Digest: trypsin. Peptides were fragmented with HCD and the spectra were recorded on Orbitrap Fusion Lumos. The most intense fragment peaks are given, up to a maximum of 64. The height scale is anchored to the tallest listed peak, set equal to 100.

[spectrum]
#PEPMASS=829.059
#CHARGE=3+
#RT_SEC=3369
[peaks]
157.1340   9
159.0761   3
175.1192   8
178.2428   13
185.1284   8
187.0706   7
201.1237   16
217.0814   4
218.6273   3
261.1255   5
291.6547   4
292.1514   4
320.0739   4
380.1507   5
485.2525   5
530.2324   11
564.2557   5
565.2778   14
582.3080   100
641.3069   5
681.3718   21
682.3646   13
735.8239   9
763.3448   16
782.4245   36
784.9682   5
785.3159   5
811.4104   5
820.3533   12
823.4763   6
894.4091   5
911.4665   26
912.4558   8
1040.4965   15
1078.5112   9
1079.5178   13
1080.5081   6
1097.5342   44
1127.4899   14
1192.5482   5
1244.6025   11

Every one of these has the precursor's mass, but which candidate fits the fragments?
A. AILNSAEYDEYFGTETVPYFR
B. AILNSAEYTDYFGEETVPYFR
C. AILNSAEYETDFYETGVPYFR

Answer: B
Matched b and y ion counts: 8 for A, 12 for B and 6 for C.

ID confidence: 99%
Matched peaks:
157.13	a(2)
159.08	SA internal
175.12	y(1)
185.13	b(2)
187.07	GE internal
201.12	TV internal
217.08	TD internal
261.13	PY internal
291.65	y(4)^2
485.25	y(3)
565.28	y(4)-17
582.31	y(4)
681.37	y(5)
782.42	y(6)
911.47	y(7)
1040.50	y(8)
1078.51	b(10)
1079.52	y(9)-18
1080.51	y(9)-17
1097.53	y(9)
1244.60	y(10)